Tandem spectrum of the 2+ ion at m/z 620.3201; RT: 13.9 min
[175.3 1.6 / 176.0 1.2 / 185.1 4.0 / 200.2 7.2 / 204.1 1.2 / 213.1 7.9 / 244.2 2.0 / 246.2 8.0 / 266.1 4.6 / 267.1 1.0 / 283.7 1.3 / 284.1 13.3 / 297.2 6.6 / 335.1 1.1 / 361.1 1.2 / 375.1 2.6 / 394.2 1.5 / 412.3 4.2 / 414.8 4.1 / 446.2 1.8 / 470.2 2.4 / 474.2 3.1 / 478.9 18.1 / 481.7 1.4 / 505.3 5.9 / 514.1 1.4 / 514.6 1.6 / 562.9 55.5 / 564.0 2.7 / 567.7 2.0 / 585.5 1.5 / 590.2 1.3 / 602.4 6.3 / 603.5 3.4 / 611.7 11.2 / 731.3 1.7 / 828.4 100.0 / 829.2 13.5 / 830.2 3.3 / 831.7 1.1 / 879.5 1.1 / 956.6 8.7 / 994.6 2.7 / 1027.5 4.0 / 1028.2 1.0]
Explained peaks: 185.1 a2; 213.1 b2; 246.2 y2; 266.1 b3-H2O; 284.1 b3; 375.1 y3; 412.3 b4; 414.8 y7(2+); 474.2 y4; 478.9 y8(2+); 505.3 y9-H2O(2+); 562.9 y10(2+); 602.4 y5; 828.4 y7; 956.6 y8; 994.6 b9; 1027.5 y9
Match: DPAKPEQVEAR
Match probability: 0.99
Runners-up: nothing close
Molecular formula: C52H86N16O19 | Calculated monoisotopic mass: 1238.6255 Da | Share of listed intensity explained: 76% | Bonds covered: 8 of 10 | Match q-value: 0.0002 | Source protein: Perilipin-3 (Plin3, Q9DBG5) | Residues: 319-329 | Neutral mass: 1238.626 Da | Order not fixed by the main ion series: P5-E6, A10-R11

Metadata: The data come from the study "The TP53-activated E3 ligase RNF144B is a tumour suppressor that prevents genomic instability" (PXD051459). Sampled organism(s): Mus musculus. Experimental condition: material: oncogene-expressing (E1A, HRas G12V) mouse embryonic fibroblasts; genotype: control shRNA (Renilla); medium: DMEM with 10% FBS. The protease here was trypsin. Mass spectrometer Orbitrap Eclipse, fragmentation HCD. Expect fragment mass errors of up to 0.5 m/z.